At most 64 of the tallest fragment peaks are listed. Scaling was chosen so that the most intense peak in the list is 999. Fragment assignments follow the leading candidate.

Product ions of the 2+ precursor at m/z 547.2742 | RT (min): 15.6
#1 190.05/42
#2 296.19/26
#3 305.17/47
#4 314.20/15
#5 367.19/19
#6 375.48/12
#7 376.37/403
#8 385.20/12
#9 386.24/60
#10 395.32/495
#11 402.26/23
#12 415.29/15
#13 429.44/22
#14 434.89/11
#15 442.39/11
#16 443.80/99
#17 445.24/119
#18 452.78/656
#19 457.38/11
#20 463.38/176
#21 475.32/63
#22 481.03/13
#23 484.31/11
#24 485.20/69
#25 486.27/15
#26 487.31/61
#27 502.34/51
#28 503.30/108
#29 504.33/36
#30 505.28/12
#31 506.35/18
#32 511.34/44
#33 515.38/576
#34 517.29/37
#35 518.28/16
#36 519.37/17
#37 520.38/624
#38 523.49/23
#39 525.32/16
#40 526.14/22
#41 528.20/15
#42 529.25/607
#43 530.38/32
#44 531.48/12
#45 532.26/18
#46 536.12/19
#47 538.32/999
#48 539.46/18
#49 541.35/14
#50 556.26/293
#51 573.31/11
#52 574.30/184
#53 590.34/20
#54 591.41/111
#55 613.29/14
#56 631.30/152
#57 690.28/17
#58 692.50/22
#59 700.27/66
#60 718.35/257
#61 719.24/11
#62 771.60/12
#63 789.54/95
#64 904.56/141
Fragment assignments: 376.37 y(1); 463.38 y(2); 520.38 y(3); 591.41 y(4); 296.19 y(4)^2; 692.50 y(5); 789.54 y(6); 395.32 y(6)^2; 904.56 y(7); 452.78 y(7)^2; 190.05 b(1); 305.17 b(2); 402.26 b(3); 503.30 b(4); 574.30 b(5); 631.30 b(6); 718.35 b(7); 502.34 y(3)-18; 443.80 y(7)-18^2; 485.20 b(4)-18; 556.26 b(5)-18; 700.27 b(7)-18; 475.32 a(4); 538.32 parent-18^2; 486.27 b(4)-18 iso1; 504.33 b(4) iso1; 719.24 b(7) iso1
Possible peptides: {"(+42.01)-M(+15.99)DPTAGSK(+229.16)": 0.99}
Formula: C42[13C]4H77N10[15N]O17S
Error: +1.3 ppm
Bonds covered: 7 of 7
Protein's organism: Homo sapiens
Observed mass: 1092.534 Da
Order taken from the database: none

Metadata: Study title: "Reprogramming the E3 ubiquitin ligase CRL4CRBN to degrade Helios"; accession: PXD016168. This one is from Homo sapiens. The sample: run type: fraction series; strain: Jurkat; material: cells; health: T-cell acute lymphoblastic leukemia cell line; time: 4 hours; tmt channels: vehicle (DMSO) x3, ALV1 1 µM, ALV2 1 µM; fraction: 8. The proteins were cleaved with trypsin. Spectra were acquired by CID fragmentation; the instrument was Orbitrap Fusion Lumos. Low-resolution MS/MS; allow 0.5 m/z on fragment masses.